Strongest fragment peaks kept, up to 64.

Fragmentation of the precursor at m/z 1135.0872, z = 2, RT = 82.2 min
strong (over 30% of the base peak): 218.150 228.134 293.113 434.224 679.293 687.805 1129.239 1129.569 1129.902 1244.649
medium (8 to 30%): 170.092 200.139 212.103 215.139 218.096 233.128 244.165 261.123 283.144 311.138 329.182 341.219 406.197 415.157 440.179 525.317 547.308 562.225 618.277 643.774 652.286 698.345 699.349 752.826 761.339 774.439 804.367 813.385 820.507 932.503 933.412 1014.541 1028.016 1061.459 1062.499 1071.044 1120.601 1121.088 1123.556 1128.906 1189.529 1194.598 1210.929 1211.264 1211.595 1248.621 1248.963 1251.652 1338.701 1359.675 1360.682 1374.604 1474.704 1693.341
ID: LTPYLEDVSGGMWPVVHIQK
How sure: highly likely
Elemental formula: C105H161N25O29S; Calculated monoisotopic mass: 2268.1613 Da; Mass error: -0.6 ppm; Bonds covered: 5 of 19; Protein match: HECT domain E3 ubiquitin protein ligase 4 (Hectd4, E9Q2E4); Residues: 2524-2543
Assignments: y4 (525.317); y7 (820.507); y11 (1251.652); y12 (1338.701); y18++ (1028.016); b2 (215.139); y9-NH3 (1120.601)

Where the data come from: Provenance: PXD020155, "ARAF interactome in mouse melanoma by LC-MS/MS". organism=Mus musculus. The sample: strain: NRAS-mutated mouse melanoma cells; material: cultured melanoma cells; medium: HAM F-12 with 10% fetal bovine serum; extract: anti-ARAF immunoprecipitation, on-bead tryptic digest. Digest: trypsin. Acquired on Q Exactive HF-X with HCD.